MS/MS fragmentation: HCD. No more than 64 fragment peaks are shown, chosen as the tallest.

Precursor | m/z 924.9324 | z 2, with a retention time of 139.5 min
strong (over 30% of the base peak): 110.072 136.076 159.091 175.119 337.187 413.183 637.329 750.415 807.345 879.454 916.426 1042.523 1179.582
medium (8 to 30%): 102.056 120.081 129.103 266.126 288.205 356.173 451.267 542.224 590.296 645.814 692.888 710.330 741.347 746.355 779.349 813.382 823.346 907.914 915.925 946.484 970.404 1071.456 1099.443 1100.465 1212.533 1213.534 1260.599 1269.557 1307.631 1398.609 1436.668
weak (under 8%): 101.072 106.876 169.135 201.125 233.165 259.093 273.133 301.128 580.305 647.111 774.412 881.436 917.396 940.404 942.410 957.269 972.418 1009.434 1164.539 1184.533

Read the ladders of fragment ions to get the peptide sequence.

Neutral mass 1847.850 Da (precursor m/z 924.9324, 2+).

y ladder as read from the C-terminus, with water plus a proton (19.018) as the base:
y1 175.119: +156.101 = R
y2 288.205: +113.086 = L/I
y3 451.267: +163.062 = Y
y4 580.305: +129.038 = E
y5 637.329: +57.024 = G
y6 750.415: +113.086 = L/I
y7 879.454: +129.039 = E
y8 1042.523: +163.069 = Y
y9 1179.582: +137.059 = H
y10 1307.631: +128.049 = Q
y11 1436.668: +129.037 = E
Last y ion to whole peptide (MH+): 412.19 = a gap (residues unknown)

b ions, from the N-terminus, starting at a proton (1.007):
b? 413.183: +412.176 = a gap (residues unknown)
b? 542.224: +129.041 = E
b? 807.345: +265.121 = a gap that may be H + Q (this step gives no order)
b? 970.404: +163.059 = Y
b? 1099.443: +129.039 = E
b? 1212.533: +113.090 = L/I
b? 1269.557: +57.024 = G
b? 1398.609: +129.052 = E
From the final b ion to the full peptide (MH+, water subtracted): 432.24 = a gap (residues unknown)

Putting the steps together: [412.176 Da]EQHYELGEYLR. This is not a full sequence. Mass does not tell L from I, so L stands for either.

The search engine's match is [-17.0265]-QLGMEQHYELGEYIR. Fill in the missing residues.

412.176 Da is [-17.0265]-QLGM, whose residues add up to 412.178.
The peptide's calculated mass is 1847.851 Da.

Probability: 99%
Assigned peaks:
- 101.072: Q immonium
- 102.056: E immonium
- 110.072: H immonium
- 136.076: Y immonium
- 175.119: y1
- 266.126: int. QH
- 273.133: int. HY-CO
- 288.205: y2
- 301.128: int. HY
- 413.183: b4
- 451.267: y3
- 542.224: b5
- 580.305: y4
- 590.296: y9²⁺
- 637.329: y5
- 645.814: y10-NH3²⁺
- 710.330: y11-NH3²⁺
- 750.415: y6
- 779.349: a7
- 807.345: b7
- 879.454: y7
- 915.925: p-H2O²⁺
- 916.426: p-NH3²⁺
- 942.410: a8
- 970.404: b8
- 1042.523: y8
- 1071.456: a9
- 1099.443: b9
- 1179.582: y9
- 1184.533: a10
- 1212.533: b10
- 1213.534: b10 13C
- 1269.557: b11
- 1307.631: y10
- 1398.609: b12
- 1436.668: y11